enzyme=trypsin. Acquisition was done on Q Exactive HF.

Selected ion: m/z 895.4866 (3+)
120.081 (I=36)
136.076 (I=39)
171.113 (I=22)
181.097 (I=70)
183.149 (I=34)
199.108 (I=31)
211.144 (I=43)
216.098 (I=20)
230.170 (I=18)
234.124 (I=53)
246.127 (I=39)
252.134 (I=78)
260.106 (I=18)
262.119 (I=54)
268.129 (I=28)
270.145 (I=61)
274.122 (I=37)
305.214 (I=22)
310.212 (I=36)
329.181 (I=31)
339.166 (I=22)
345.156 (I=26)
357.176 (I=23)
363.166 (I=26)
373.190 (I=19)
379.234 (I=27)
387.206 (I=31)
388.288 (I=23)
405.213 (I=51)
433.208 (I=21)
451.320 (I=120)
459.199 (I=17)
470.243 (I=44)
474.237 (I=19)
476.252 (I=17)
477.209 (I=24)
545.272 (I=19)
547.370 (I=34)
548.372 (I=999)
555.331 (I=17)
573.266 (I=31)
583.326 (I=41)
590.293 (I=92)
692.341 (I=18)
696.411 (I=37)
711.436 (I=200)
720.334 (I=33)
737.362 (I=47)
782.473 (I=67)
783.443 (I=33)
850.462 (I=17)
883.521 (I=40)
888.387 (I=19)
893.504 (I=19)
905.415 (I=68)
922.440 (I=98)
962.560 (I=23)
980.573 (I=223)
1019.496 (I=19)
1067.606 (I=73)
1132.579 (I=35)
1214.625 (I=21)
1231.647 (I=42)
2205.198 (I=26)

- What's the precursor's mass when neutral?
  It comes to 2683.438 Da, via (m/z − 1.00728) × 3.

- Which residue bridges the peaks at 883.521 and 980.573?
  The gap equals 97.052 and corresponds to proline (P), which has a residue mass of 97.053.

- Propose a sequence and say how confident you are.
  NFTNLFGQPLVC[Carbamidomethyl]LLSPTAYPK[TMTpro]
ID confidence: 0.99

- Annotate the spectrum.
  120.081 is imm F, 136.076 is imm Y, 171.113 is internal PT-CO, 181.097 is internal PT-H2O, 183.149 is internal PL-CO, 199.108 is internal PT, 211.144 is internal PL, 216.098 is internal TN, 234.124 is a2, 246.127 is internal C[Carbamidomethyl]L-CO, 252.134 is internal PTA-H2O, 260.106 is internal VC[Carbamidomethyl], 262.119 is b2, 270.145 is internal PTA, 274.122 is internal C[Carbamidomethyl]L, 305.214 is tag ion, 310.212 is internal PLV, 329.181 is internal TNL, 345.156 is b3-H2O, 357.176 is internal SPTA, 363.166 is b3, 373.190 is internal LVC[Carbamidomethyl], 387.206 is internal C[Carbamidomethyl]LL, 433.208 is internal PTAY, 451.320 is y1, 459.199 is b4-H2O, 470.243 is internal PLVC[Carbamidomethyl], 474.237 is internal C[Carbamidomethyl]LLS, 476.252 is internal FTNL, 477.209 is b4, 548.372 is y2, 573.266 is b5-NH3, 583.326 is internal PLVC[Carbamidomethyl]L, 590.293 is b5, 696.411 is internal PLVC[Carbamidomethyl]LL, 711.436 is y3, 720.334 is b6-NH3, 737.362 is b6, 782.473 is y4, 883.521 is y5, 905.415 is b8-NH3, 922.440 is b8, 962.560 is y6-H2O, 980.573 is y6, 1019.496 is b9, 1067.606 is y7, 1132.579 is b10, 1214.625 is b11-NH3, 1231.647 is b11

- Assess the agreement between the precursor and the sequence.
  From the calculated m/z, 895.4862, an error of +0.4 ppm follows.